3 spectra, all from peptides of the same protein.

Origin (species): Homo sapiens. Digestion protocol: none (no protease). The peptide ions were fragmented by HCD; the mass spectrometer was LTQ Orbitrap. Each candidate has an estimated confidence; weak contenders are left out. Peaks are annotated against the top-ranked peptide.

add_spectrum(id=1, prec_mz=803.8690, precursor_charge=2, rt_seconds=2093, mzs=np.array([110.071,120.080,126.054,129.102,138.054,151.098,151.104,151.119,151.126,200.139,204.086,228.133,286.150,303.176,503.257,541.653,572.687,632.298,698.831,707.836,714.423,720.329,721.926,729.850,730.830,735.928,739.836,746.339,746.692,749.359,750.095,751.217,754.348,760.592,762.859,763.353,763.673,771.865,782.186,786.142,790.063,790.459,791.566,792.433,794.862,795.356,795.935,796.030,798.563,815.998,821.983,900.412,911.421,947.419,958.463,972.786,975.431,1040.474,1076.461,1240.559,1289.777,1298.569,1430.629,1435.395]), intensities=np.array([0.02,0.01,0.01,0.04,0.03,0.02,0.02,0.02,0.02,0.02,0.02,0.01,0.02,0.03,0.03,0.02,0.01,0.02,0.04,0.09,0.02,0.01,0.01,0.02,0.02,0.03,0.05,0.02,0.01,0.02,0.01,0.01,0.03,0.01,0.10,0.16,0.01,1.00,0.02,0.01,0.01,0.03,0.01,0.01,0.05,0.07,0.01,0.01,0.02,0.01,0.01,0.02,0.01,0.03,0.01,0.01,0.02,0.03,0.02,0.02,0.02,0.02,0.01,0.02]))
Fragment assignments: y2 +RQ = 303.176; y4 +AE = 503.257; y5 +E = 632.298; y7 +WE = 947.419; y8 +E = 1076.461; y11(2+) +VM[+15.9949]R = 739.836; b2 +QV = 228.133; b7 = 975.431; b11(2+) = 730.830; y2-NH3 = 286.150; y11-CH4SO(2+) = 707.836; b8-CH4SO = 1040.474; b10-CH4SO = 1240.559; a2 = 200.139; parent-CH4SO(2+) = 771.865; parent-H2O(2+) = 794.862; parent-NH3(2+) = 795.356
Rank 1: QVM[+15.9949]REWEEAERQ
Reliability: confident
Close rivals: -

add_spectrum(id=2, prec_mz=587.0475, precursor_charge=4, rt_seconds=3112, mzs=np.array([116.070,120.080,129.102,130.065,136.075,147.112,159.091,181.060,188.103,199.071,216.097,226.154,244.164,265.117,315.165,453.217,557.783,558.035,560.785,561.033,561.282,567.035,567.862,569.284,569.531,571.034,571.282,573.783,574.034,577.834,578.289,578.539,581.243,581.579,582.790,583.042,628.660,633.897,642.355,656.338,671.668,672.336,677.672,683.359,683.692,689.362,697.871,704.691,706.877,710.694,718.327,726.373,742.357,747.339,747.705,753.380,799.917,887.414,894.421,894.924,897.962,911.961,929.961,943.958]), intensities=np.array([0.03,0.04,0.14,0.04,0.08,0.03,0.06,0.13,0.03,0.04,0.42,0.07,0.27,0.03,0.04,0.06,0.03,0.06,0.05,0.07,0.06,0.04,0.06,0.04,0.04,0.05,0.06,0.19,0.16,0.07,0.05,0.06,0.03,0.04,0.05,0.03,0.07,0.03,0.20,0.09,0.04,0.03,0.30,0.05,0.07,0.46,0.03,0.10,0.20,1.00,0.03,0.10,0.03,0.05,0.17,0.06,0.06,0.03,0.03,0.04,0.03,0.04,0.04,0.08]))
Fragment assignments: y1 +K = 147.112; y2 +P = 244.164; y10(2+) = 577.834; y11(2+) +E = 642.355; y12(2+) +E = 706.877; y13(2+) +W = 799.917; y15(3+) +RE = 628.660; y16(3+) +M[+15.9949] = 677.672; y17(3+) +V = 710.694; y18(3+) +Q = 753.380; b2 +SQ = 216.097; b3 +V = 315.165; b6 +M[+15.9949]RE = 747.339; y1-H2O = 129.102; y2-H2O = 226.154; y12-H2O(2+) = 697.871; b2-NH3 = 199.071; a2 = 188.103; parent-NH3(4+) = 582.790; imm. W = 159.091; parent-NH3(4+) iso1 = 583.042
Rank 1: SQVM[+15.9949]REWEEAERQAKNLPK
Reliability: confident
Close rivals: -

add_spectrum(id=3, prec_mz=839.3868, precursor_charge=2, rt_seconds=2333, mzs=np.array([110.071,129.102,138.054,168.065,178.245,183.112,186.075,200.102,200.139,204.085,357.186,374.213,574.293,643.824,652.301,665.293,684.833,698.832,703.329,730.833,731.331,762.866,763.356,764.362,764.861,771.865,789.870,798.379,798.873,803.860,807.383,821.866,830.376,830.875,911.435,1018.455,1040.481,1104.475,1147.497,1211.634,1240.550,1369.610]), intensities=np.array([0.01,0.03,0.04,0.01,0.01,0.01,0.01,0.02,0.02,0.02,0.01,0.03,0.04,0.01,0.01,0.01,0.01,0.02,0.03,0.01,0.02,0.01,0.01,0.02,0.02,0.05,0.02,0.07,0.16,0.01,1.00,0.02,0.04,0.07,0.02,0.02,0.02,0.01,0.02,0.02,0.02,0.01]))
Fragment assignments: y3 +RQA = 374.213; y5 +AE = 574.293; y6 +E = 703.329; y8 +WE = 1018.455; y9 +E = 1147.497; y10(2+) +R = 652.301; b8 = 1104.475; b11(2+) +AER = 730.833; y2-H2O = 200.102; y3-NH3 = 357.186; b7-CH4SO = 911.435; b8-CH4SO = 1040.481; b10-CH4SO = 1240.550; a2 = 200.139; parent-CH4SO(2+) = 807.383; parent-H2O(2+) = 830.376; parent-NH3(2+) = 830.875; b11(2+) iso1 = 731.331
Rank 1: QVM[+15.9949]REWEEAERQA
Reliability: confident
Close rivals: -

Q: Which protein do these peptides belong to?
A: Amyloid-beta precursor protein (APP, P05067).

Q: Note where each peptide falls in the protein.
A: SQVMREWEEAERQAKNLPK (407-425), QVMREWEEAERQ (408-419), QVMREWEEAERQA (408-420).

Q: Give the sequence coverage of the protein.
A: 2% (19 of 770 residues).